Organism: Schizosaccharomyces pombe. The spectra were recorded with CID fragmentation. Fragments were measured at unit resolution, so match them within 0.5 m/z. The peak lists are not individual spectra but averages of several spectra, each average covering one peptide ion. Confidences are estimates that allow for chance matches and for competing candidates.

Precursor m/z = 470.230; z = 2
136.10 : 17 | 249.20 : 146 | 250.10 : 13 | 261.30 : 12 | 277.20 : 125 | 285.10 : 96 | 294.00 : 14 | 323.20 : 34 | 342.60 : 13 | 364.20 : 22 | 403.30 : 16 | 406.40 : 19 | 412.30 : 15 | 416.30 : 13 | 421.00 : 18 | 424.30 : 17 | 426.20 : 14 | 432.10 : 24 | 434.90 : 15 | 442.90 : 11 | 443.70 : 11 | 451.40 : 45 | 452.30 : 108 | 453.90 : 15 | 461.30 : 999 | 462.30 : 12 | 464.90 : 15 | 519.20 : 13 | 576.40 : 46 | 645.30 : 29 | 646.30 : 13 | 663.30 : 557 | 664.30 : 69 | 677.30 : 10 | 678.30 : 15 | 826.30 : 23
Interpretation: IYSGSGNNK
Reliability: 0.99
Modified residues: none
Backbone bonds with an ion: 4 of 8
Protein: RNA cytidine acetyltransferase (nat10, P87115)
Protein positions: 435-443
Protein's organism: Schizosaccharomyces pombe
Peak assignments: 432.10 y4, 576.40 y6, 663.30 y7, 826.30 y8, 277.20 b2, 364.20 b3, 645.30 y7-H2O, 323.20 y7-H2O(2+), 249.20 a2, 461.30 prec-H2O(2+), 664.30 y7 iso1